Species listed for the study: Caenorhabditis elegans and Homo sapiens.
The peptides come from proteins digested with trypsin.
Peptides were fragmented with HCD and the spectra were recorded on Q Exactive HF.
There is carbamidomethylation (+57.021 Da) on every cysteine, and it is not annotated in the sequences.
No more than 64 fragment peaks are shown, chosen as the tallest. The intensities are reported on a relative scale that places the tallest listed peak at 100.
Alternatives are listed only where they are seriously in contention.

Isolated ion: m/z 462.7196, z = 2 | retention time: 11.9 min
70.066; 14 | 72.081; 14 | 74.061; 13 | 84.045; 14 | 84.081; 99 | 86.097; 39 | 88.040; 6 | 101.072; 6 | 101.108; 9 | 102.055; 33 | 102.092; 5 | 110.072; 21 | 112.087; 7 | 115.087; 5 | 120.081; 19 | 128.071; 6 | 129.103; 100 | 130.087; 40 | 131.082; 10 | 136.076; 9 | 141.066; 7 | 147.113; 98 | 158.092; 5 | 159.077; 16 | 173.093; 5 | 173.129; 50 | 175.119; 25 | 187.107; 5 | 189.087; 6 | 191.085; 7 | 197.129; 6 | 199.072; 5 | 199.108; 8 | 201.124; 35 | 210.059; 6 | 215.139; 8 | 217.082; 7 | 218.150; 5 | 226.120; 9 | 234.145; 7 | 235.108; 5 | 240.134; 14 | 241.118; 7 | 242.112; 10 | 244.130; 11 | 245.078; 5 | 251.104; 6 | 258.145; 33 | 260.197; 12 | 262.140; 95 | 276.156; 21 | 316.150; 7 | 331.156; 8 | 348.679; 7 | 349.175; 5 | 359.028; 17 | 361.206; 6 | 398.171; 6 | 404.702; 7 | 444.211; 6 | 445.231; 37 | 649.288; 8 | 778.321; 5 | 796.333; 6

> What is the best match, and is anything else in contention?
KEEFDEK
Conf.: near certain, 98%

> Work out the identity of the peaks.
147.113: y1
276.156: y2
796.333: y6
258.145: b2
649.288: b5
778.321: b6
129.103: y1-H2O
130.087: y1-NH3
240.134: b2-H2O
241.118: b2-NH3
101.108: a1
84.045: imm. E-H2O
84.081: imm. K-NH3
88.040: imm. D
102.055: imm. E
120.081: imm. F

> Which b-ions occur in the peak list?
b2, b5 and b6.